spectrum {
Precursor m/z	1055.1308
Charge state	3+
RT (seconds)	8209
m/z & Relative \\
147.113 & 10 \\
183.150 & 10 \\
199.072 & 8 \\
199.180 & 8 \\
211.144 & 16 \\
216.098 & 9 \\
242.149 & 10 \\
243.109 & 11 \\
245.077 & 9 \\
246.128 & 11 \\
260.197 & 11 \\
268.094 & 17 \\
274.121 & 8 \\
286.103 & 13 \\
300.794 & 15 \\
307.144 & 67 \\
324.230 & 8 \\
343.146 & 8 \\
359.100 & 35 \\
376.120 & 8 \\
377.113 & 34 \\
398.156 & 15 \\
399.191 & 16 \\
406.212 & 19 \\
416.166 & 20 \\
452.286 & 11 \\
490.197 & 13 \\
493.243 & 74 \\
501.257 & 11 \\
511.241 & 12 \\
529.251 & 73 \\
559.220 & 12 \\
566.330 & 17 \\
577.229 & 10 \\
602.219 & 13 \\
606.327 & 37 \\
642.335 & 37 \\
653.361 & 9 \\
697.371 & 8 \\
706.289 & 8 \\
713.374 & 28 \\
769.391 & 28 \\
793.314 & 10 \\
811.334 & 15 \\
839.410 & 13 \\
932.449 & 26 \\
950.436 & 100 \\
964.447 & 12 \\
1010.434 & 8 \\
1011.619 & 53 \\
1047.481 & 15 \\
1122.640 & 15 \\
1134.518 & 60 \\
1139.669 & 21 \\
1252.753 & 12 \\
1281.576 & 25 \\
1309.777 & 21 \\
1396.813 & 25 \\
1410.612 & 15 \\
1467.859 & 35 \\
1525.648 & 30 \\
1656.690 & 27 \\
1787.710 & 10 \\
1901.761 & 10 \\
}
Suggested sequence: DTC(cam)LSFSPLLQNMMDEFSDYYLSVC(cam)K, 99%
Modified residues: carbamidomethylation on C3 and carbamidomethylation on C25 | Molecular formula: C138H207N31O46S4 | Calculated mass: 3162.3694 Da | Share of listed intensity explained: 53% | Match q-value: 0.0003 | Order not shown by the fragments: D1-C3, F6-S7, P8-Q11
Identified fragments:
| m/z | ion |
|---|---|
| 147.113 | y1 |
| 307.144 | y2 |
| 406.212 | y3 |
| 493.243 | y4 |
| 606.327 | y5 |
| 769.391 | y6 |
| 932.449 | y7 |
| 1047.481 | y8 |
| 1134.518 | y9 |
| 1281.576 | y10 |
| 1410.612 | y11 |
| 1525.648 | y12 |
| 1656.690 | y13 |
| 1787.710 | y14 |
| 1901.761 | y15 |
| 377.113 | b3 |
| 490.197 | b4 |
| 577.229 | b5 |
| 811.334 | b7 |
| 199.072 | b2-H2O |
| 359.100 | b3-H2O |
| 559.220 | b5-H2O |
| 706.289 | b6-H2O |
| 793.314 | b7-H2O |
| 183.150 | int PL-CO |
| 211.144 | int PL |
| 242.149 | int LQ |
| 243.109 | int QN |
| 245.077 | int DE |
| 246.128 | int C(cam)L-CO |
| 274.121 | int C(cam)L |
| 324.230 | int PLL |
| 376.120 | int MDE |
| 452.286 | int PLLQ |
| 566.330 | int PLLQN |
| 697.371 | int PLLQNM |

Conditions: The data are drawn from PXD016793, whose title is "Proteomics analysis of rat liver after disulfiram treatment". Sampled organism(s): Rattus norvegicus. Recorded for this sample: strain: Sprague-Dawley; material: liver; treatment: disulfiram; dose: 100 mg/kg body weight; medium: standard diet; time: 12 weeks. Enzyme used for proteolysis: trypsin. MS/MS on Q Exactive, fragmentation by HCD.